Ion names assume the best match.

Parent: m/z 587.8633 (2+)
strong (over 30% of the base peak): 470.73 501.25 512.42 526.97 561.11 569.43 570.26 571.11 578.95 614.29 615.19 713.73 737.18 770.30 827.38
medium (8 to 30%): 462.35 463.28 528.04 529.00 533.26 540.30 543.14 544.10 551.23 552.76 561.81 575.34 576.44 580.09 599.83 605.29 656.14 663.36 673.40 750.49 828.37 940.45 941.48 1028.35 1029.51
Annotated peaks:
614.29 → y5
561.11 → b5
578.95 → prec-H2O²⁺
501.25 → y4
827.38 → y7
470.73 → y8²⁺
615.19 → y5 M+1
828.37 → y7 M+1
543.14 → b5-H2O
656.14 → b6-H2O
940.45 → y8
1028.35 → b9
Rank 1: FSINVLQLLK [very strong, 99%]
Modified residues: none | Calculated monoisotopic mass: 1173.7121 Da | Precursor mass error: -0.1 ppm | Intensity explained: 36% | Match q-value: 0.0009 | Precursor neutral mass: 1173.712 Da | Residues whose order the peaks leave open: F1-S2, N4-V5, Q7-L9

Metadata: The protein sample was treated with trypsin for digestion. Fragmentation was done with CID. MS2 resolution: low (0.5 m/z tolerance).